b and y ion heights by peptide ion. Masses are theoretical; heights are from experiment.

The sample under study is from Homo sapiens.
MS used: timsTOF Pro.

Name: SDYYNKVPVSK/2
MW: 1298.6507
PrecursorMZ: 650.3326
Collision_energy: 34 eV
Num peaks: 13
234.145 255 y2
333.213 220 y3
366.130 553 b3
430.266 999 y4
529.193 333 b4
529.334 215 y5
643.236 504 b5
657.429 264 y6
771.331 147 b6
771.472 309 y7
870.399 387 b7
934.536 436 y8
967.452 49 b8

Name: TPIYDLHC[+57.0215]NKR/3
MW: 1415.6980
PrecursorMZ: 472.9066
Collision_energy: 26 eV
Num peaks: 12
312.192 779 b3
357.677 386 y5++
414.219 999 y6++
417.257 221 y3
471.732 355 y7++
553.264 417 y8++
577.287 306 y4
609.806 595 y9++
658.332 313 y10++
714.346 380 y5
942.457 233 y7
1105.521 147 y8

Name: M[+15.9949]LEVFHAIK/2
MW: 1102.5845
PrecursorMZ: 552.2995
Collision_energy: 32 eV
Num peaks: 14
260.197 326 y2
261.127 402 b2
331.234 114 y3
390.169 679 b3
468.293 228 y4
489.238 348 b4
615.361 668 y5
636.306 331 b5
714.430 999 y6
773.365 337 b6
843.472 896 y7
844.402 125 b7
956.556 299 y8
957.486 71 b8

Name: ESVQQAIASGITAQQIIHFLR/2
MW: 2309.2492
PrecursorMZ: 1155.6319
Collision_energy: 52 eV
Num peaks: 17
316.150 480 b3
435.271 394 y3
444.209 106 b4
572.267 480 b5
572.330 999 y4
643.305 605 b6
685.414 490 y5
756.389 346 b7
798.498 375 y6
827.426 423 b8
914.458 596 b9
926.557 221 y7
1054.616 423 y8
1226.700 394 y10
1396.806 259 y12
1483.838 375 y13
1554.875 106 y14

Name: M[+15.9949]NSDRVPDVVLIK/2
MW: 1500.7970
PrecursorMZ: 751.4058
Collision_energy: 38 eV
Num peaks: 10
260.197 999 y2
349.118 462 b3
373.281 240 y3
472.349 527 y4
571.418 444 y5
719.314 472 b6
783.497 601 y7
931.394 416 b8
1030.462 222 b9
1129.531 314 b10

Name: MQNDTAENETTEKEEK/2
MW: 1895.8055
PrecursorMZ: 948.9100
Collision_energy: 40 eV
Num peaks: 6
374.149 269 b3
405.198 704 y3
533.293 999 y4
662.336 653 y5
1236.559 320 y10
1307.596 897 y11

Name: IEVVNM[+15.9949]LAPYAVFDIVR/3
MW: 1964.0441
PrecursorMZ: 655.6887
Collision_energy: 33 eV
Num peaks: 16
243.134 429 b2
274.187 394 y2
387.271 155 y3
441.271 169 b4
502.298 204 y4
540.298 999 y9++
555.314 345 b5
649.367 415 y5
702.349 549 b6
748.435 317 y6
815.433 556 b7
819.472 492 y7
886.470 141 b8
982.536 739 y8
983.523 331 b9
1079.588 478 y9